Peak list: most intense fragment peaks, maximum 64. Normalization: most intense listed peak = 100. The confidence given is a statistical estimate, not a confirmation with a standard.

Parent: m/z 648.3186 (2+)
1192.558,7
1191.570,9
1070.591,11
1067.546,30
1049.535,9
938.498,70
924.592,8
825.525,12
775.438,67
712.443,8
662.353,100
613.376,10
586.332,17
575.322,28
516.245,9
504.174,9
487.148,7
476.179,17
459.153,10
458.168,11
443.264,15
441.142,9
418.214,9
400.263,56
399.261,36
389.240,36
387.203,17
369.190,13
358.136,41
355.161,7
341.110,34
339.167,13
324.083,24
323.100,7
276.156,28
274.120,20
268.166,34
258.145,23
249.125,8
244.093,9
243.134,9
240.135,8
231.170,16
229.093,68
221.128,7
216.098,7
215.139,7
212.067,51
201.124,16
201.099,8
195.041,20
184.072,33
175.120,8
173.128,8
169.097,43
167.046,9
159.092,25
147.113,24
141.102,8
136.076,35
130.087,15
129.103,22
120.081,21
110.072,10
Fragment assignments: 147.113 -> y(1) | 276.156 -> y(2) | 389.240 -> y(3) | 575.322 -> y(4) | 662.353 -> y(5) | 775.438 -> y(6) | 938.498 -> y(7) | 1067.546 -> y(8) | 229.093 -> b(2) | 358.136 -> b(3) | 129.103 -> y(1)-H2O | 130.087 -> y(1)-NH3 | 258.145 -> y(2)-H2O | 1049.535 -> y(8)-H2O | 212.067 -> b(2)-NH3 | 341.110 -> b(3)-NH3 | 504.174 -> b(4)-NH3 | 201.099 -> a(2) | 173.128 -> int IS-CO | 201.124 -> int IS | 215.139 -> int LE-CO | 216.098 -> int NE-CO | 243.134 -> int LE | 244.093 -> int NE | 274.120 -> int SW | 369.190 -> int ISW-H2O | 387.203 -> int ISW | 516.245 -> int SWLE | 136.076 -> immonium Y | 159.092 -> immonium W
Ranking: {"NNEYISWLEK": 0.99}
Formula: C59H86N14O19 | Theoretical neutral mass: 1294.6194 Da | Mass error: +2.5 ppm | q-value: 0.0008 | From protein: Mitochondrial acidic protein MAM33 (MAM33, P40513) | Location: 251-260 | Specificity: one end was not made by the enzyme | Stretches of unproven order: none

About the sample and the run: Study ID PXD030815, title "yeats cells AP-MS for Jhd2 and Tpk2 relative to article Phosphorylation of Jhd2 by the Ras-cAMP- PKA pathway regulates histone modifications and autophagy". organism=Saccharomyces cerevisiae. Yeast grown in YPD to OD600 1.0; bead-beater lysis; anti-FLAG or IgG bead pull-down of tagged bait; on-bead reduction, alkylation, trypsin digestion; C18 desalting; nanoLC (PepMap C18, 70 min gradient) on Q Exactive HF, DDA; Proteome Discoverer search with phosphosites. Experimental condition: material: affinity-purified protein complexes from cell lysate; medium: YPD rich medium; time: grown to OD600 1.0; extract: anti-FLAG or IgG bead affinity purification, on-bead trypsin digest. Proteolysis was carried out with trypsin. Data were collected with HCD fragmentation on Q Exactive HF.